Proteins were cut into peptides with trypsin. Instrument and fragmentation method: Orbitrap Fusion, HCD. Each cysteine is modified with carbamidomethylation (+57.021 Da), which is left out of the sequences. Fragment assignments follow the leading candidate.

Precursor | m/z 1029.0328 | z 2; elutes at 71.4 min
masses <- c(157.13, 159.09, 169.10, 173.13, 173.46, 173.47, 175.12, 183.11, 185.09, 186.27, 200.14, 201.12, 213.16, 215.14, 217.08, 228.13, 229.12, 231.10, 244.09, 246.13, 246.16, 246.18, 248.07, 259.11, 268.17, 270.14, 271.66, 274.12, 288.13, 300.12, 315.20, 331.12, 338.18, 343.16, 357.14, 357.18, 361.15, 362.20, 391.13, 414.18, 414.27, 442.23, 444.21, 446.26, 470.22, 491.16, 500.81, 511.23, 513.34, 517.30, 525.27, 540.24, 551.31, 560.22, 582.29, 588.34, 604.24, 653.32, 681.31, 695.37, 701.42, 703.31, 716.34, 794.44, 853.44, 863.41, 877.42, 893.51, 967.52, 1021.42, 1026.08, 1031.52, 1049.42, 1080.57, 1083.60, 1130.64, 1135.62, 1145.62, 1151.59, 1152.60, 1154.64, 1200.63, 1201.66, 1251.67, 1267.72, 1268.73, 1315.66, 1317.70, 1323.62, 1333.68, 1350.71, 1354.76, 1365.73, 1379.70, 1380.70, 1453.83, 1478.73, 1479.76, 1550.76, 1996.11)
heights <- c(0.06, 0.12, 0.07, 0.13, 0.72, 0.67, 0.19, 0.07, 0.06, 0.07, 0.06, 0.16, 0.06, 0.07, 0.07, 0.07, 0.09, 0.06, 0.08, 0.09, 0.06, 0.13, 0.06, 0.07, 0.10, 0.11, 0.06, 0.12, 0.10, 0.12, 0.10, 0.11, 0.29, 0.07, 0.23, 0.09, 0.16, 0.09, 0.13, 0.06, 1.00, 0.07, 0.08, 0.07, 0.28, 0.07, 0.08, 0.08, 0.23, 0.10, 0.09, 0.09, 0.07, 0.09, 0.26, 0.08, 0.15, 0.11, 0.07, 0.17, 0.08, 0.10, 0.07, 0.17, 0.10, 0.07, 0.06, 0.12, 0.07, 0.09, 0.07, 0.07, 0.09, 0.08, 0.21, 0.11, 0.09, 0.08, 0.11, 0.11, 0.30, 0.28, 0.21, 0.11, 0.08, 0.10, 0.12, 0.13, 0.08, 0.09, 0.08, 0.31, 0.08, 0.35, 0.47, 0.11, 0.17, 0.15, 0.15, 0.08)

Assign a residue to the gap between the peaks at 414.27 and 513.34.
That is a gap of 99.07, so it matches valine (V) (residue mass 99.07).

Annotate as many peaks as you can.
y2 at 246.18; y4 at 414.27; y5 at 513.34; y11 at 1083.60; y12 at 1154.64; y13 at 1267.72; y14 at 1354.76; y15 at 1453.83; b3 at 244.09; b4 at 331.12; b5 at 491.16; b6 at 604.24; b7 at 703.31; int VPA at 268.17; int GEGL at 357.18; int SCL at 361.15; y13 iso1 at 1268.73

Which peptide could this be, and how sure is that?
1) GADSCLVSIAGEGLVDVPAVK (confidence 99%)

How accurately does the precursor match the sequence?
The m/z should be 1029.0328 in theory, so the error is 0.0 ppm.

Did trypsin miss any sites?
Zero missed sites.

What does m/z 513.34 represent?
m/z 513.34 is assigned as y5, that is, the last 5 residues (VPAVK), charge 1+.